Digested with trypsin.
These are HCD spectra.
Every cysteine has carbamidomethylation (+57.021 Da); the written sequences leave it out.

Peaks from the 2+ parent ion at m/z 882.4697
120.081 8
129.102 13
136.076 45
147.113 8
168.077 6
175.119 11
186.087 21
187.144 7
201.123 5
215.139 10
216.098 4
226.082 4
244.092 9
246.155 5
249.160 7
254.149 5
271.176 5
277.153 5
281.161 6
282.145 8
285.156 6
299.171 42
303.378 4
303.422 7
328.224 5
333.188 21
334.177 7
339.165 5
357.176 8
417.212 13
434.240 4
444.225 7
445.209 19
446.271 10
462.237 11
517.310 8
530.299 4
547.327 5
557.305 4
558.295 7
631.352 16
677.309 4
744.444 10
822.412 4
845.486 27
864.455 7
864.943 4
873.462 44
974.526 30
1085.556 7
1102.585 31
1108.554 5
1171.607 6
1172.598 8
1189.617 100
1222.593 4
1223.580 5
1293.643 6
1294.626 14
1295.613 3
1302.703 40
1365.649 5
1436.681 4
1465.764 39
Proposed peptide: QGIYLSQETLNAISAR [99%]
Mods: none
Calculated monoisotopic mass: 1762.9214 Da
Error: +2.0 ppm
Backbone bonds with an ion: 13 of 15
Neutral mass: 1762.925 Da
Order taken from the database: Q1-G2, T9-L10
Peak labels: imm Y 136.076, b2-H2O 168.077, y1 175.119, b2 186.087, TL-CO internal 187.144, LS internal 201.123, TL internal 215.139, SQ internal 216.098, y2 246.155, IY-CO internal 249.160, a3 271.176, IY internal 277.153, b3-H2O 281.161, b3-NH3 282.145, b3 299.171, y3 333.188, GIY internal 334.177, a4 434.240, b4-H2O 444.225, b4-NH3 445.209, y4 446.271, b4 462.237, y5 517.310, b5-H2O 557.305, b5-NH3 558.295, y6 631.352, y8 845.486, p-H2O(2+) 873.462, y9 974.526, y10-NH3 1085.556, y10 1102.585, y11-H2O 1171.607, y11-NH3 1172.598, y11 1189.617, y12 1302.703, y13 1465.764